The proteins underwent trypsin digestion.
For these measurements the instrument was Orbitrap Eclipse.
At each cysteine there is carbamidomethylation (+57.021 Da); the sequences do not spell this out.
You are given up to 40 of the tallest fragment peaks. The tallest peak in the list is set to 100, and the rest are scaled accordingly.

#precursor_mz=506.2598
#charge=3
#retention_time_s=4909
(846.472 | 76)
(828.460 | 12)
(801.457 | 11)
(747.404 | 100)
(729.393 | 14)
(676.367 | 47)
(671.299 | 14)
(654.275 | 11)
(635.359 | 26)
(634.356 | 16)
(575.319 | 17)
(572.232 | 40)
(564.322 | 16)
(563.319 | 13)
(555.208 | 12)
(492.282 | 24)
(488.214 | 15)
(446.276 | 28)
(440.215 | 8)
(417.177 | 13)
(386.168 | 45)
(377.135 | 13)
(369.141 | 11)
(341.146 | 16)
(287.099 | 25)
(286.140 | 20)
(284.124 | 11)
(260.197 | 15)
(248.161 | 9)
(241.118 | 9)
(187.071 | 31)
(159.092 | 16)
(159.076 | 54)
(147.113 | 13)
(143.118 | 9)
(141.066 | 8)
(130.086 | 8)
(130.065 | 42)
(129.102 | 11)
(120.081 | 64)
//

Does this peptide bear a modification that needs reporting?
No.

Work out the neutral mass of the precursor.
It is 1515.758 Da, since (m/z − 1.00728) × 3 gives that value.

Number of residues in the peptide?
14 residues in total.

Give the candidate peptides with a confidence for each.
DAVGNDVVATEWLK
Match probability: 99%
Other candidates: n/a

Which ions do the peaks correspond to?
129.102: y1-18
130.086: y1-17
147.113: y1
159.076: a2
159.092: immonium W
187.071: b2
260.197: y2
286.140: b3
287.099: int. GND
386.168: int. VGND
417.177: int. TEW
446.276: y3
488.214: int. ATEW
555.208: b6-17
572.232: b6
575.319: y4
654.275: b7-17
671.299: b7
676.367: y5
729.393: y6-18
747.404: y6
828.460: y7-18
846.472: y7

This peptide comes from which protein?
Cytochrome b6-f complex iron-sulfur subunit, chloroplastic (petC, P26291, Pisum sativum), residues 107 to 120; the same sequence is also encoded elsewhere (other genes: 1).

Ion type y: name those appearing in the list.
y1, y2, y3, y4, y5, y6 and y7.